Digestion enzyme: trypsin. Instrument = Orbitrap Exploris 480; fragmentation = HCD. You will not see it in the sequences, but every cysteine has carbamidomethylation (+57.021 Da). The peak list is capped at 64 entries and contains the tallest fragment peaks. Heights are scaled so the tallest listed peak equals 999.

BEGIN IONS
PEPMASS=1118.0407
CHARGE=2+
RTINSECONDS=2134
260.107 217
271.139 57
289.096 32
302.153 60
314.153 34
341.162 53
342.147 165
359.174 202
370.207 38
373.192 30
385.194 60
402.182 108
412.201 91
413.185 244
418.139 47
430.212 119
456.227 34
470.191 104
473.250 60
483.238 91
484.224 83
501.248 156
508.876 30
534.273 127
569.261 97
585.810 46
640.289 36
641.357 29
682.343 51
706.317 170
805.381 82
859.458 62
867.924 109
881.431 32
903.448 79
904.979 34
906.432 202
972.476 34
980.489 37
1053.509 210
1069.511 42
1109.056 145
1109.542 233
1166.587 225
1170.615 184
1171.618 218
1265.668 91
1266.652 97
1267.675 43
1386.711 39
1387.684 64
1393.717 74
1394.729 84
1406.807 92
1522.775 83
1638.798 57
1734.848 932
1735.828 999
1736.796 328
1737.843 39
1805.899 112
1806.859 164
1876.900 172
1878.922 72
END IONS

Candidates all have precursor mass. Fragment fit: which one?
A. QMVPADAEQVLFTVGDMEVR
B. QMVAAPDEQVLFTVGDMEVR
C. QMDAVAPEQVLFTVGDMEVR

QMVAAPDEQVLFTVGDMEVR, labeled B.

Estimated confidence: 99%
Matched peaks: 534.273 (y4) | 706.317 (y6) | 805.381 (y7) | 906.432 (y8) | 1053.509 (y9) | 1166.587 (y10) | 1265.668 (y11) | 1393.717 (y12) | 1522.775 (y13) | 1734.848 (y15) | 867.924 (y15(2+)) | 1805.899 (y16) | 903.448 (y16(2+)) | 1876.900 (y17) | 260.107 (b2) | 359.174 (b3) | 430.212 (b4) | 501.248 (b5) | 1069.511 (b10) | 341.162 (b3-H2O) | 342.147 (b3-NH3) | 412.201 (b4-H2O) | 413.185 (b4-NH3) | 483.238 (b5-H2O) | 484.224 (b5-NH3) | 1109.056 (parent-H2O(2+)) | 1109.542 (parent-NH3(2+)) | 302.153 (MVA internal) | 373.192 (MVAA internal) | 470.191 (PDEQ internal) | 569.261 (PDEQV internal) | 682.343 (PDEQVL internal) | 1394.729 (y12 iso1)